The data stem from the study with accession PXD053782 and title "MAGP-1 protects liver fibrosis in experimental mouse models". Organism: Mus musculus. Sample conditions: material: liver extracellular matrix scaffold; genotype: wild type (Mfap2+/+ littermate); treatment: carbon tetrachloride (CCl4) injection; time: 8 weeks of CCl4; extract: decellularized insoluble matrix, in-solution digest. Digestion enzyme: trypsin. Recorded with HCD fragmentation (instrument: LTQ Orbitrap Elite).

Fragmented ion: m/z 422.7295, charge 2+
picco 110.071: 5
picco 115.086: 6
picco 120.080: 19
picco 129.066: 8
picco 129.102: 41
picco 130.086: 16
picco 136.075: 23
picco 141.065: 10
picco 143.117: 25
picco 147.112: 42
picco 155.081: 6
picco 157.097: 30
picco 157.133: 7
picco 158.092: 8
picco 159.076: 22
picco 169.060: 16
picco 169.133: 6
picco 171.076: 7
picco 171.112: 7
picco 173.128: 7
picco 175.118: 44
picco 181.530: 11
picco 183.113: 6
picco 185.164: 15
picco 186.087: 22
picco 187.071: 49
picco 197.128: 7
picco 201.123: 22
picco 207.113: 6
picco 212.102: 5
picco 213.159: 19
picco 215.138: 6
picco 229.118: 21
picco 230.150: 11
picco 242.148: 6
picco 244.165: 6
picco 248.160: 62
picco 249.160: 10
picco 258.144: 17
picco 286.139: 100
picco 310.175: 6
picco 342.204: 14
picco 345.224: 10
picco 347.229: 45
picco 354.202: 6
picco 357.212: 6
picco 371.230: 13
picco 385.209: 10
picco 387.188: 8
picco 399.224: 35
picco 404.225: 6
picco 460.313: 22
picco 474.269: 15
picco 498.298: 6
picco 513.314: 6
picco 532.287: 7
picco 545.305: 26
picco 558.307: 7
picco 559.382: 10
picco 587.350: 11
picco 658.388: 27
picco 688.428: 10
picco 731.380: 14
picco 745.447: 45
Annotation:
ion	m/z
y(1)-NH3	158.092
a(2)	159.076
b(2)-H2O	169.060
y(1)	175.118
b(2)	187.071
y(3)	345.224
y(4)	474.269
y(5)	587.350
y(6)	658.388
Best candidate: DAALEAVR 98%
PTMs: none | Formula: C35H61N11O13 | Monoisotopic mass: 843.4450 Da | Intensity explained: 18% | From protein: Cytoplasmic tRNA 2-thiolation protein 1 (Ctu1, Q99J10) | Neutral mass: 843.444 Da